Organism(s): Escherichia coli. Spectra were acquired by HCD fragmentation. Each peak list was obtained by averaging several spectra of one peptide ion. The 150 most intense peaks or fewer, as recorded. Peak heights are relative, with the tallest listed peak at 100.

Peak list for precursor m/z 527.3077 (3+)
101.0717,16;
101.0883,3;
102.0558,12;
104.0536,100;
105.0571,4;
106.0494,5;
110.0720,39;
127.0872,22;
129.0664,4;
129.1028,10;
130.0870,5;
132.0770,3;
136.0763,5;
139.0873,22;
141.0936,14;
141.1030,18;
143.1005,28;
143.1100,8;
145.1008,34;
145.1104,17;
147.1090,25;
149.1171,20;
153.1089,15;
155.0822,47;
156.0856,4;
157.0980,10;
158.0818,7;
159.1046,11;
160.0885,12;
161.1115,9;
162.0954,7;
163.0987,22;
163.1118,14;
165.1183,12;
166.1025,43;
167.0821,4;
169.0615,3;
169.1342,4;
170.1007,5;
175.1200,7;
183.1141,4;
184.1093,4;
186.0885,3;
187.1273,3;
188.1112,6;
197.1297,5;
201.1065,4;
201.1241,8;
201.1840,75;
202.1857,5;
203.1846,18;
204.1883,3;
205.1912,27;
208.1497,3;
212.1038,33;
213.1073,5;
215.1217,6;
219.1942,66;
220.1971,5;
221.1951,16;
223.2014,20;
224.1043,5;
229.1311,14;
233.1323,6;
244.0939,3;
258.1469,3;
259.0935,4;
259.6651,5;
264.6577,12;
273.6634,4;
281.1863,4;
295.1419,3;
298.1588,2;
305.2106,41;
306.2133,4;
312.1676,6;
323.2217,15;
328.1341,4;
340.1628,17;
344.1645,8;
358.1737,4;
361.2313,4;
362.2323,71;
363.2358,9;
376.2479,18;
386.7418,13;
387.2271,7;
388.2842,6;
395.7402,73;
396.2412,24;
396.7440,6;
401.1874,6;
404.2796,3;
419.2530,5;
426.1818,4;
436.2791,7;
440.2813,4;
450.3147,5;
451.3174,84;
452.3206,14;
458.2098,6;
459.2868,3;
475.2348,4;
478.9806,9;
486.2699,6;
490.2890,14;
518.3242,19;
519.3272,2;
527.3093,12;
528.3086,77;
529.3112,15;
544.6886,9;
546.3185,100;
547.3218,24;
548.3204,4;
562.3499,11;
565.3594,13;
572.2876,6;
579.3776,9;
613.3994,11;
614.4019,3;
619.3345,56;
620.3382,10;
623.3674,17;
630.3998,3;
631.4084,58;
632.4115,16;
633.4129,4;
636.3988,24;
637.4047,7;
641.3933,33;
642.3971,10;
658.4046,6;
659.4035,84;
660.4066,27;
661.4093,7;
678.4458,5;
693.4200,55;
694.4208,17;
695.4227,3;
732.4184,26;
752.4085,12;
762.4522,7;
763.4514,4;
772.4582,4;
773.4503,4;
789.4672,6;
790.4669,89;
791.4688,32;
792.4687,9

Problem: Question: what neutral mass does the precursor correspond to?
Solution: Taking the proton mass 1.00728 off the m/z and then multiplying by 3 gives 1578.901 Da.

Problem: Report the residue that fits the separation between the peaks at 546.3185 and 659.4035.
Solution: The residue mass of leucine or isoleucine (L/I) is 113.0841, which matches the gap of 113.0850.

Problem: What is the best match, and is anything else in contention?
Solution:
#1 (+304.21)-GPSIMPGGQK(+304.21) | 99%

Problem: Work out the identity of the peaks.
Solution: y(1) 451.32, y(2) 579.38, y(3) 636.40, y(4) 693.42, y(5)^2 395.74, b(1) 362.23, b(2) 459.29, b(3) 546.32, b(4) 659.40, y(2)-17 562.35, y(5)-17 773.45, y(5)-17^2 387.23, b(4)-18 641.39, a(3) 518.32, a(4) 631.41, parent^3 527.31, parent^2 790.47, internal PGG 212.10, internal PGGQ 340.16, immonium Q 101.07, immonium M 104.05, tag ion 305.21, immonium M iso1 105.06, internal PGG iso1 213.11, tag ion iso1 306.21, b(1) iso1 363.24, y(5)^2 iso1 396.24, y(5)^2 iso2 396.74, y(1) iso1 452.32, a(3) iso1 519.33, b(3) iso1 547.32, b(3) iso2 548.32, a(4) iso1 632.41, a(4) iso2 633.41, y(3) iso1 637.40, b(4)-18 iso1 642.40, b(4) iso1 660.41, b(4) iso2 661.41, y(4) iso1 694.42, y(4) iso2 695.42

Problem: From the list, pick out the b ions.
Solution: b1, b2, b3 and b4.

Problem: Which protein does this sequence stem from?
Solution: 6-phosphogluconate dehydrogenase, decarboxylating (gnd, P00350), residues 137 to 146.